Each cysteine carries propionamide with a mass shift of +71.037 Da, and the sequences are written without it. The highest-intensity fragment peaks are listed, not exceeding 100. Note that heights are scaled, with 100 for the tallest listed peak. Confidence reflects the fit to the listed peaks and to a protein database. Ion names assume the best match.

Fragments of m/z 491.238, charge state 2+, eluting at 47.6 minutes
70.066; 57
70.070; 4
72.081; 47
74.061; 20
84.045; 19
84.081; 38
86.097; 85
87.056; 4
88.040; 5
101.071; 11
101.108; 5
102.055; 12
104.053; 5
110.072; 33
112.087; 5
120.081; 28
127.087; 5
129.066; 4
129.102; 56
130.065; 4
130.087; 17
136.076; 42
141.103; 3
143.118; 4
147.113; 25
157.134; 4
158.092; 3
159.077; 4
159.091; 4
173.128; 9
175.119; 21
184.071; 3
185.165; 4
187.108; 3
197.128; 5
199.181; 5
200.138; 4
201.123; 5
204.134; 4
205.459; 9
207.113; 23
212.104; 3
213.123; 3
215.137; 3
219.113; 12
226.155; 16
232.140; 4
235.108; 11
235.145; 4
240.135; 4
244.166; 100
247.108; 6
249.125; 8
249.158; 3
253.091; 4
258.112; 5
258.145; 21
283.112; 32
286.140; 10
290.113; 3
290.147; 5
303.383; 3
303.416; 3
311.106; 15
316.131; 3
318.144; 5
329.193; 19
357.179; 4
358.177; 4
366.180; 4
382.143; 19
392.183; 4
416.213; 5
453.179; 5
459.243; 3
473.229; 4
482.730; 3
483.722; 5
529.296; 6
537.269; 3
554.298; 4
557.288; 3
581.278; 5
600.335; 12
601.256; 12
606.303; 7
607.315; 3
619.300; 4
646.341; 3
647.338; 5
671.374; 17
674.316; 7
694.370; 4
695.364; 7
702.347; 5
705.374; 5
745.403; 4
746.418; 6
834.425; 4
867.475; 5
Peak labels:
147.11 y1
244.17 y2
416.21 y4
529.30 y5
600.34 y6
671.37 y7
311.11 b2
382.14 b3
453.18 b4
129.10 y1-H2O
130.09 y1-NH3
226.16 y2-H2O
247.11 b2-CH4SO
318.14 b3-CH4SO
674.32 b7-CH4SO
283.11 a2
459.24 prec-CH4SO^2
482.73 prec-NH3^2
286.14 int. LGD
357.18 int. ALGD
70.07 imm P
84.08 imm K-NH3
86.10 imm L/I
88.04 imm D
101.11 imm K
104.05 imm M
136.08 imm Y
Call: M(+15.99)YAALGDPK
Probability correct: 0.99
Molecular formula: C43H68N10O14S
Share of listed intensity explained: 52%
Cleavages seen: 6 of 8
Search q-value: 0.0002

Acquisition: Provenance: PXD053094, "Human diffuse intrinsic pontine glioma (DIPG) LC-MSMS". Source organism: Homo sapiens. Sample details: material: anti-Flag immunoprecipitate from whole-cell lysate; extract: Flag affinity pull-down, SDS-PAGE gel bands. The peptides result from digestion with trypsin. Acquisition: HCD on Q Exactive HF.